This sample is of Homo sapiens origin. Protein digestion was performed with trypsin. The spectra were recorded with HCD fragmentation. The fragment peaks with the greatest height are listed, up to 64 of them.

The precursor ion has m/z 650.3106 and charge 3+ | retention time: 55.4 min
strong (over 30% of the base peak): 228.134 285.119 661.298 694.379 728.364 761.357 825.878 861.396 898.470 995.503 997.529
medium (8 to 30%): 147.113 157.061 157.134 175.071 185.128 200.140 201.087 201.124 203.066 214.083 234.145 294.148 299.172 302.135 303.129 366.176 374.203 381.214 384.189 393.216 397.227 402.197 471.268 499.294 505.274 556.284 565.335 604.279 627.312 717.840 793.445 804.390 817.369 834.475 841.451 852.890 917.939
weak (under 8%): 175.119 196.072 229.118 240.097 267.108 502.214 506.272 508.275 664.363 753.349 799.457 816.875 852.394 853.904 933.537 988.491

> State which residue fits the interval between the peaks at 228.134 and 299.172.
The difference is 71.038, which corresponds to alanine (A), residue mass 71.037.

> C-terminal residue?
Arginine [R].

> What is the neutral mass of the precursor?
1947.910 Da, i.e. (m/z − 1.00728) × 3.

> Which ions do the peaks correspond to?
175.119 -> y(1) +R; 505.274 -> y(5); 804.390 -> y(8) +PSD; 604.279 -> y(11) 2+ +SC[Carbamidomethyl]R; 661.298 -> y(12) 2+ +N; 717.840 -> y(13) 2+ +L; 761.357 -> y(14) 2+ +S; 825.878 -> y(15) 2+ +E; 861.396 -> y(16) 2+ +A; 917.939 -> y(17) 2+ +I; 228.134 -> b(2) +[Carbamyl]-AI; 299.172 -> b(3) +A; 816.875 -> y(15)-H2O 2+; 817.369 -> y(15)-NH3 2+; 852.394 -> y(16)-H2O 2+; 852.890 -> y(16)-NH3 2+; 200.140 -> a(2); 157.134 -> int IA-CO; 175.071 -> int SD-CO; 185.128 -> int IA; 201.087 -> int AE; 201.124 -> int SL; 203.066 -> int SD; 402.197 -> int SLNS

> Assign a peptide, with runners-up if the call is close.
[Carbamyl]-AIAESLNSC[Carbamidomethyl]RPSDASATR
Confidence: near certain, 99%

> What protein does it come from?
BRCA1-A complex subunit RAP80 (UIMC1, Q96RL1), residues 113 to 130.

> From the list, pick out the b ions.
b2 and b3.